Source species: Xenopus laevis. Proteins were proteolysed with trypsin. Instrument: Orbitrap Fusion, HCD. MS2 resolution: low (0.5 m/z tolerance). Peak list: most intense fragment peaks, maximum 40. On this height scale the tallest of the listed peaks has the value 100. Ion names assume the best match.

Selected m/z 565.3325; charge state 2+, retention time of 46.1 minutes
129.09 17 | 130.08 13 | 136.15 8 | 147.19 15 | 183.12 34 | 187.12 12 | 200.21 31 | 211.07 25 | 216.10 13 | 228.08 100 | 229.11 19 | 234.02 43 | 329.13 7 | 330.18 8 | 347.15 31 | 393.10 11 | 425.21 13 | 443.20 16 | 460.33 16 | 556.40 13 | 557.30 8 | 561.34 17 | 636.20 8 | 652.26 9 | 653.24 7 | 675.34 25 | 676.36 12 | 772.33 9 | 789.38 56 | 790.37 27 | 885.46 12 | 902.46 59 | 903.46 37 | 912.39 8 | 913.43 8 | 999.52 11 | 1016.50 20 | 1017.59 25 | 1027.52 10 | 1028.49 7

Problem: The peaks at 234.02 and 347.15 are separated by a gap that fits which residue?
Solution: Delta = 113.13; match: leucine or isoleucine (L/I) (residue mass 113.08).

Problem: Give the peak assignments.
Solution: 147.19 -> y1 +K, 234.02 -> y2 +S, 347.15 -> y3 +L, 460.33 -> y4 +L, 561.34 -> y5 +T, 675.34 -> y6 +N, 789.38 -> y7 +N, 902.46 -> y8 +L, 1016.50 -> y9 +N, 228.08 -> b2 +LN, 129.09 -> y1-H2O, 216.10 -> y2-H2O, 330.18 -> y3-NH3, 443.20 -> y4-NH3, 772.33 -> y7-NH3, 885.46 -> y8-NH3, 999.52 -> y9-NH3, 211.07 -> b2-NH3, 652.26 -> b6-H2O, 200.21 -> a2, 556.40 -> parent-H2O++, 676.36 -> y6 iso1, 790.37 -> y7 iso1, 903.46 -> y8 iso1

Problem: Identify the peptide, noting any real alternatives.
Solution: LNLNNTLLSK (firm)

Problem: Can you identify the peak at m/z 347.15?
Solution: The peak at m/z 347.15 is y3: the last 3 residues (LSK), charge 1+.